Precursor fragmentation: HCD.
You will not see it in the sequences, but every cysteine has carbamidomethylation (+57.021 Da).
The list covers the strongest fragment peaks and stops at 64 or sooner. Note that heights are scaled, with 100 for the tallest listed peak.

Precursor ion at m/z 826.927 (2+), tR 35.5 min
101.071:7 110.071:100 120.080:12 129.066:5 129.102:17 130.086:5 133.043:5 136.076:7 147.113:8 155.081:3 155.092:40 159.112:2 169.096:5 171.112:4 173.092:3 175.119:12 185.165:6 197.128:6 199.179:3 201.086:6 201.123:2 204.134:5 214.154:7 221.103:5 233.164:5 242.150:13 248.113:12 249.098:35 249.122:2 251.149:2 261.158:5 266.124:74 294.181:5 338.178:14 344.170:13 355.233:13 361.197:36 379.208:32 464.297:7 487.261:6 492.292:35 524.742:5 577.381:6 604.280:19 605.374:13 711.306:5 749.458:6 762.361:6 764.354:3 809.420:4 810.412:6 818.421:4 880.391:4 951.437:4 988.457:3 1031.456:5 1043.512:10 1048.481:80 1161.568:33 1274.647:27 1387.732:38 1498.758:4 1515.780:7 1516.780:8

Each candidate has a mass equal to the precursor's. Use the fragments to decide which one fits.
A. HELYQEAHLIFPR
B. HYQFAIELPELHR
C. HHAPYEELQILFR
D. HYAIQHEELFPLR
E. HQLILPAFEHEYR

E, HQLILPAFEHEYR. Matches (b and y ions) = 2 for A, 2 for B, 2 for C, 2 for D and 15 for E.

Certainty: confident
Annotated peaks: 110.07 is imm H | 1048.48 is y8 | 266.12 is b2 | 1387.73 is y11 | 361.20 is b3-18 | 249.10 is b2-17 | 492.29 is b4 | 1161.57 is y9 | 379.21 is b3 | 1274.65 is y10 | 604.28 is y4 | 338.18 is y2 | 242.15 is internal QL | 355.23 is internal QLI | 605.37 is b5 | 120.08 is imm F | 175.12 is y1 | 248.11 is b2-18 | 1516.78 is y12 M+1 | 214.15 is internal QL-28 | 464.30 is a4 | 101.07 is imm Q | 136.08 is imm Y | 1515.78 is y12 | 577.38 is a5 | 1031.46 is y8-17 | 524.74 is y8^2 | 169.10 is internal PA | 711.31 is internal PAFEHE | 818.42 is parent-17^2 | 951.44 is y7 | 880.39 is y6 | 1498.76 is y12-17